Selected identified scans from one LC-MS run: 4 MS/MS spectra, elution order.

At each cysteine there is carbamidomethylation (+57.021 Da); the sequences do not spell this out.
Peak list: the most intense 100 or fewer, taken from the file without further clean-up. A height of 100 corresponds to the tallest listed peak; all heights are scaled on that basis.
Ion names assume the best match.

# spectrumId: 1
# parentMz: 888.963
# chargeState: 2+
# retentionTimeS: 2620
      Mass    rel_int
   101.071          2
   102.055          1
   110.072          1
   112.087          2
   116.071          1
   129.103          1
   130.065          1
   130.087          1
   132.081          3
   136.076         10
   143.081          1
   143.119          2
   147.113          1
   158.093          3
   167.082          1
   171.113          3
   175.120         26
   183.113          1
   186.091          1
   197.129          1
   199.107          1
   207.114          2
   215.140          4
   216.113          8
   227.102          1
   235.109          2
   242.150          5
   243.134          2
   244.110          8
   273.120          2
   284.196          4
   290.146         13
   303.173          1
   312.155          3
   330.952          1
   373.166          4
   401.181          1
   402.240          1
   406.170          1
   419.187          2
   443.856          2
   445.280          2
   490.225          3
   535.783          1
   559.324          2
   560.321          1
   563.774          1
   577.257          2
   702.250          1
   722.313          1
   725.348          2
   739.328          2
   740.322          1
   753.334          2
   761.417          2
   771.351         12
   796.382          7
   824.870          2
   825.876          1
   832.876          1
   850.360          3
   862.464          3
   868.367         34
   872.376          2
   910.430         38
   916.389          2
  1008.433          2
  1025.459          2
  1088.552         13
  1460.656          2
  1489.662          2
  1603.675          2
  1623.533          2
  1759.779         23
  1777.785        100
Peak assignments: y1 +K = 147.113, y4 +NAL = 445.280, y6 +GG = 559.324, y8 +TT = 761.417, y9 +T = 862.464, y11 +PE = 1088.552, b2 +IG = 171.113, b3 +I = 284.196, y1-H2O = 129.103, y1-NH3 = 130.087, y11-H2O^2 = 535.783, a2 = 143.119, imm. E = 102.055, imm. Y = 136.076
Assignment: IGIAYGNPETTTGGNALK
Estimated confidence: strong
Modified residues: none
Bonds covered: 8 of 17
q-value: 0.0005
From protein: Protein RecA (recA, A0AA87NQ37)

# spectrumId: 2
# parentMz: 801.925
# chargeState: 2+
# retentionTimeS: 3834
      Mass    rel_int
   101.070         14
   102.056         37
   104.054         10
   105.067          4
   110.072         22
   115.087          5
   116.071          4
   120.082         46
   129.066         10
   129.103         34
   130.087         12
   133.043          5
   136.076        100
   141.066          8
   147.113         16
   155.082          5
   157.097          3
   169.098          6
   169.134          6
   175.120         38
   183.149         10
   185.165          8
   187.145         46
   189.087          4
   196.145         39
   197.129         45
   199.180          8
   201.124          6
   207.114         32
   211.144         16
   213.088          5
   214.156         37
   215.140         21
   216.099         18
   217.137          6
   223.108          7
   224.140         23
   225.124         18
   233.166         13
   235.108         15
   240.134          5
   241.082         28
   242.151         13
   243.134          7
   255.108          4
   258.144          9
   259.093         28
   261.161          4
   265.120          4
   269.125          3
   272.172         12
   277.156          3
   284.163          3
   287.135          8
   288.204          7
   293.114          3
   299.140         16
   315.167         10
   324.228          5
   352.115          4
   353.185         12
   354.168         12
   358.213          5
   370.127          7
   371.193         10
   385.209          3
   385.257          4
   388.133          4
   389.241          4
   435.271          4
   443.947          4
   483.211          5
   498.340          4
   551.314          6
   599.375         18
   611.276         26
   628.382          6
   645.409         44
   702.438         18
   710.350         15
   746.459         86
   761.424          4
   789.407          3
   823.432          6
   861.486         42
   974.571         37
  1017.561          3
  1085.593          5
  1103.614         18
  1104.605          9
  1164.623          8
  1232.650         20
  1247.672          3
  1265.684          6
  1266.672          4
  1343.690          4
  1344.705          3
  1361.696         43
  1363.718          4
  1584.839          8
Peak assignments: y1 +R = 175.120, y2 +I = 288.204, y3 +F = 435.271, y5 +PL = 645.409, y6 +T = 746.459, y7 +D = 861.486, y8 +L = 974.571, y9 +E = 1103.614, y10 +E = 1232.650, y11 +E = 1361.696, b2 +QL = 242.151, b3 +E = 371.193, y5-NH3 = 628.382, y9-H2O = 1085.593, y11-H2O = 1343.690, b2-H2O = 224.140, b2-NH3 = 225.124, b3-H2O = 353.185, b3-NH3 = 354.168, b4-NH3 = 483.211, a1 = 101.070, a2 = 214.156, PLF internal = 358.213, EEE-H2O internal = 370.127, EEE internal = 388.133, imm. E = 102.056, imm. F = 120.082, y11-H2O isotope = 1344.705
Assignment: QLEEELDTPLFIR
Estimated confidence: very strong
Modified residues: none
Bonds covered: 10 of 12
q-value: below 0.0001
From protein: HTH lysR-type domain-containing protein (HMPREF9195_01664, A0AA87NSH3)

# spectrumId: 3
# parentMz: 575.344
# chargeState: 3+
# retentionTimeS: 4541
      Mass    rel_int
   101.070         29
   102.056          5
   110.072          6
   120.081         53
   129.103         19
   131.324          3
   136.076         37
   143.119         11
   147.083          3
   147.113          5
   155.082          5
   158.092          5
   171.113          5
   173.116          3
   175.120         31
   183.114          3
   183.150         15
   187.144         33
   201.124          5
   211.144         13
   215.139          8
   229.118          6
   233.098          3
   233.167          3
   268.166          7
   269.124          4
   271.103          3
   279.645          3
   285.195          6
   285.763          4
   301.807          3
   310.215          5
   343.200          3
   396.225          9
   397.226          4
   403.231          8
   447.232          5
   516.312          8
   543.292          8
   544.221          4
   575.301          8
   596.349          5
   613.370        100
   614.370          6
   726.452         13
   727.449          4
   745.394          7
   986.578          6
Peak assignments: y1 +R = 175.120, y3 +VE = 403.231, y4 +I = 516.312, y5 +P = 613.370, y6 +I = 726.452, b2 +TL = 215.139, b3 +Q = 343.200, y1-NH3 = 158.092, y5-NH3 = 596.349, a2 = 187.144, GL-CO internal = 143.119, PG internal = 155.082, GL internal = 171.113, IP-CO internal = 183.150, VE-CO internal = 201.124, IP internal = 211.144, VE internal = 229.118, PGL internal = 268.166, PIV internal = 310.215, LQPG internal = 396.225, PGLQF internal = 543.292, imm. Q = 101.070, imm. E = 102.056, imm. F = 120.081, LQPG internal isotope = 397.226, y5 isotope = 614.370, y6 isotope = 727.449
Assignment: TLQPGLQFIIPIVER
Estimated confidence: very strong
Modified residues: none
Bonds covered: 7 of 14
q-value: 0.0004
From protein: Protein HflK (HMPREF9195_02293, A0AA87TE12)

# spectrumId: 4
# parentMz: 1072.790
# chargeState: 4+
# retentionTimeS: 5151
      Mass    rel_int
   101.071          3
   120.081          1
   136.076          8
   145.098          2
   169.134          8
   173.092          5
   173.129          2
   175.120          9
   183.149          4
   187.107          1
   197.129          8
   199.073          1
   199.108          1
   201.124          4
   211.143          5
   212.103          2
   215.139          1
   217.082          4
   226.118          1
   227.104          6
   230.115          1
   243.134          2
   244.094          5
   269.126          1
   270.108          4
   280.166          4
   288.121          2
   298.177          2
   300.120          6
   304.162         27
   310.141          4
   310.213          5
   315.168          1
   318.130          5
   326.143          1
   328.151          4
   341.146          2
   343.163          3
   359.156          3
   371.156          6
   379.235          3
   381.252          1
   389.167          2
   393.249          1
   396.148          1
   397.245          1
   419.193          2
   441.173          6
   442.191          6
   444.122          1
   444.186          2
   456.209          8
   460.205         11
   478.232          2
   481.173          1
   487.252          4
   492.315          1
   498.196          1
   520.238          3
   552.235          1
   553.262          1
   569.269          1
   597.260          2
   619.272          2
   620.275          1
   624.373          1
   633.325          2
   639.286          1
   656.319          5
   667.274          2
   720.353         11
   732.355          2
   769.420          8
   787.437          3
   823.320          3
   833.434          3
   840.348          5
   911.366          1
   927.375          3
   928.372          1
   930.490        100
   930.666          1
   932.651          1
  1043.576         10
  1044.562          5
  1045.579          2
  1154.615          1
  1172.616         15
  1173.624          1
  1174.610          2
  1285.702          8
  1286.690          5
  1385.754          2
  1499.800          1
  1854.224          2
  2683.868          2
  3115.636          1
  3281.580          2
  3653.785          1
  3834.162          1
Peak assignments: y1 +R = 175.120, y2 +E = 304.162, y3 +D = 419.193, y4 +T = 520.238, y5 +I = 633.325, y6 +S = 720.353, y7 +L = 833.434, y8 +P = 930.490, y9 +I = 1043.576, y10 +E = 1172.616, y11 +L = 1285.702, y13 +DV = 1499.800, b2 +TD = 217.082, b3 +T = 318.130, b4 +A = 389.167, b5 +A = 460.205, y10-H2O = 1154.615, b2-H2O = 199.073, b3-H2O = 300.120, b4-H2O = 371.156, b5-H2O = 442.191, TA-CO internal = 145.098, PV-CO internal = 169.134, TA internal = 173.092, IS-CO internal = 173.129, IP-CO internal = 183.149, PV internal = 197.129, PE-CO internal = 199.108, IS internal = 201.124, IP internal = 211.143, PN internal = 212.103, IT internal = 215.139, PE internal = 227.104, TQ internal = 230.115, LE internal = 243.134, QD internal = 244.094, DTA-H2O internal = 270.108, ISP-H2O internal = 280.166, DTA internal = 288.121, ISP internal = 298.177, PET-H2O internal = 310.141, PVI internal = 310.213, SIN internal = 315.168, PET internal = 328.151, ETQ-H2O internal = 341.146, VQD internal = 343.163, ETQ internal = 359.156, APVI internal = 381.252, PVIS internal = 397.245, PNND internal = 441.173, PETQ internal = 456.209, SINY internal = 478.232, PNNDG internal = 498.196, PNNDGV internal = 597.260, PETQY internal = 619.272, PVISIN internal = 624.373, PETQYI internal = 732.355, imm. Q = 101.071, imm. Y = 136.076, PETQY internal isotope = 620.275, y10 isotope = 1173.624
Assignment: TDTAAPVISINYPETQYISPNNDGVQDVLEIPLSITDER
Estimated confidence: strong
Modified residues: none
Bonds covered: 16 of 38
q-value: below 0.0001
From protein: OmpA-like domain-containing protein (HMPREF9195_00885, A0AA87NSX2)

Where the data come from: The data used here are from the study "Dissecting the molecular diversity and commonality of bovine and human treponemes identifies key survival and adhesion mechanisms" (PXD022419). Digestion was done with trypsin. What were the spectra measured on? Q Exactive.